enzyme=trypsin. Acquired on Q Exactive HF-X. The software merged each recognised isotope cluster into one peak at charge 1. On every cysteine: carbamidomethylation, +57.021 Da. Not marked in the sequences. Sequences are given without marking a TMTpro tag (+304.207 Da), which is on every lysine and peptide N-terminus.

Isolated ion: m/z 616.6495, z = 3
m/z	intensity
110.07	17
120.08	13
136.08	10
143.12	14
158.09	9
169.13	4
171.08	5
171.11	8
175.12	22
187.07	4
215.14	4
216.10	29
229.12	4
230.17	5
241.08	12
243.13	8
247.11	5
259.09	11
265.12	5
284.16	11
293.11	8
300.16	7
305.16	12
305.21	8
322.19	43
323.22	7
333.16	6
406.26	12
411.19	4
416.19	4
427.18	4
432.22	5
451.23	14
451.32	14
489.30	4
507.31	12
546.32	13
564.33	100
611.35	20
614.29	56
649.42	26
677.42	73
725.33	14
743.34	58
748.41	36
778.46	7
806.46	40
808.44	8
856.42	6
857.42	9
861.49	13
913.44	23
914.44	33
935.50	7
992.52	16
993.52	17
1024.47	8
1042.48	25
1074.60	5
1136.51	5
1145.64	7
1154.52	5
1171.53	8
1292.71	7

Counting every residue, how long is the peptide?
13 residues in total.

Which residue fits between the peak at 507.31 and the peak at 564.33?
A residue mass of 57.02, that of glycine (G), matches the observed gap of 57.02.

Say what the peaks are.
y1 +R at 175.12, y2 +F at 322.19, y3 +E at 451.23, y4 +Y at 614.29, y5 +E at 743.34, y6 +L at 856.42, y7 +G at 913.44, y8 +E at 1042.48, y9 +E at 1171.53, b1 +T at 406.26, b2 +T at 507.31, b3 +G at 564.33, b4 +L at 677.42, b5 +E at 806.46, b6 +E at 935.50, b7 +G at 992.52, y1-NH3 at 158.09, y2-NH3 at 305.16, y5-H2O at 725.33, y8-H2O at 1024.47, b2-H2O at 489.30, b3-H2O at 546.32, a4 at 649.42, a5 at 778.46, internal-GL-CO at 143.12, internal-GL at 171.11, internal-EG at 187.07, internal-LE-CO at 215.14, internal-EE-H2O at 241.08, internal-LE at 243.13, internal-EE at 259.09, internal-EY-CO at 265.12, internal-EY at 293.11, internal-GLE at 300.16, Imm-F at 120.08, Imm-Y at 136.08, cleaved tag at 305.21, b7+i at 993.52

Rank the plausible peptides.
TTGLEEGLEYEFR (very strong)

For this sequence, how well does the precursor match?
The m/z calculates to 616.6497, so the error is -0.4 ppm.

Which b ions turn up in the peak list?
b1, b2, b3, b4, b5, b6 and b7.

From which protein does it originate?
Titin (TTN, A0A9F5I8Y1), residues 21696 to 21708.